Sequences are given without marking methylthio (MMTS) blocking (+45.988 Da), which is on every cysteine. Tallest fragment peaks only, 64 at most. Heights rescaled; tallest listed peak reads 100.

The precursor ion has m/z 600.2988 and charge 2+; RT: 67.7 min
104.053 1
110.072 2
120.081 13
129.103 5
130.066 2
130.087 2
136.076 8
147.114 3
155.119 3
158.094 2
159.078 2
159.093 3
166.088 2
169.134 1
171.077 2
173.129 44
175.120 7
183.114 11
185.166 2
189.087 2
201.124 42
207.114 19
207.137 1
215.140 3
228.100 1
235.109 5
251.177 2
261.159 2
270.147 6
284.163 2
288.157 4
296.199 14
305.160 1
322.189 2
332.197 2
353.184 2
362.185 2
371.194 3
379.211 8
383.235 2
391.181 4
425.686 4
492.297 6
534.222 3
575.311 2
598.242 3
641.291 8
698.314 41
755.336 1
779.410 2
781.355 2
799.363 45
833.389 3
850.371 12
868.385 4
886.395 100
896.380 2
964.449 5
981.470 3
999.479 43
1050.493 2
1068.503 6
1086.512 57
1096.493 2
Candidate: ISLSTGCLGFR
Confidence: confident
Chemical formula: C51H86N14O15S2 | Calculated monoisotopic mass: 1198.5839 Da | Mass error: -0.7 ppm | Matched intensity: 80% | Backbone bonds with an ion: 10 of 10 | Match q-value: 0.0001 | Residues the ladder does not order: none
Assignments: 120.081 imm F, 158.094 y1-NH3, 159.078 internal-TG, 171.077 internal-ST-H2O, 173.129 a2, 175.120 y1, 183.114 b2-H2O, 189.087 internal-ST, 201.124 b2, 270.147 internal-SLS-H2O, 288.157 internal-SLS, 296.199 b3-H2O, 305.160 y2-NH3, 322.189 y2, 362.185 y3-NH3, 379.211 y3, 383.235 b4-H2O, 391.181 y7-H2O++, 492.297 y4, 641.291 y5, 698.314 y6, 781.355 y7-H2O, 799.363 y7, 868.385 y8-H2O, 886.395 y8, 981.470 y9-H2O, 999.479 y9, 1068.503 y10-H2O, 1086.512 y10

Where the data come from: The biological source of the sample is Saccharomyces cerevisiae. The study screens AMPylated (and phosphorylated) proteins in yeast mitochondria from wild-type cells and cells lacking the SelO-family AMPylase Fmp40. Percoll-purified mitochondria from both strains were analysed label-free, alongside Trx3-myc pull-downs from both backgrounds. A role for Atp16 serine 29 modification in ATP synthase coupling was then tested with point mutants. Conditions of this sample: material: mitochondria; method: Orbitrap Exploris 480, DDA positive mode. The protease here was trypsin.